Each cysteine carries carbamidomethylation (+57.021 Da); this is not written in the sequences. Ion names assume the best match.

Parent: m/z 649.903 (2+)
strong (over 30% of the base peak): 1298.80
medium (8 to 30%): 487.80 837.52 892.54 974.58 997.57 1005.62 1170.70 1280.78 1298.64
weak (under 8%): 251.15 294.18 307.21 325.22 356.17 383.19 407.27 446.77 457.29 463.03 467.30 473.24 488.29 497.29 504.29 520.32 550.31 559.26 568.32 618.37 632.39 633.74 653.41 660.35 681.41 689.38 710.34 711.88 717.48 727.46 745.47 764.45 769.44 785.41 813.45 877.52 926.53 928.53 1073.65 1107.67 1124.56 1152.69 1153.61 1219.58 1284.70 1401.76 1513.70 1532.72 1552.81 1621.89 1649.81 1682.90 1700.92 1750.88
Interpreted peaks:
1298.80  parent
1005.62  b9
1170.70  y10
892.54  b8
837.52  y7
487.80  y8²⁺
974.58  y8
1152.69  b10
294.18  y2
307.21  b3-H2O
632.39  b6
745.47  b7
446.77  b8²⁺
325.22  b3
504.29  internal PVHGL
251.15  b5-H2O²⁺
407.27  y3
1073.65  y9
717.48  a7
727.46  b7-H2O
Peptide: KPVHGLIFLFK (very high, 99%)
PTMs: none
Share of listed intensity explained: 62%
Cleavages seen: 9 of 10
Neutral mass: 1297.791 Da

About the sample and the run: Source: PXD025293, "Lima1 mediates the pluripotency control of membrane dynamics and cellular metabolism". The sample is from Mus musculus. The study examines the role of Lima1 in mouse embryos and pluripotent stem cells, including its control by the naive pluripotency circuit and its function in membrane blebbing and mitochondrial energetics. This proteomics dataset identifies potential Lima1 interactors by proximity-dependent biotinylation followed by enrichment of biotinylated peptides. Conditions of this sample: treatment: proximity-dependent biotinylation of Lima1 interactors; extract: anti-biotin antibody enrichment of biotinylated peptides. Digested with trypsin. Mass spectrometer used: timsTOF Pro. Fragment m/z values are singly charged equivalents where a charge could be assigned, and as recorded otherwise.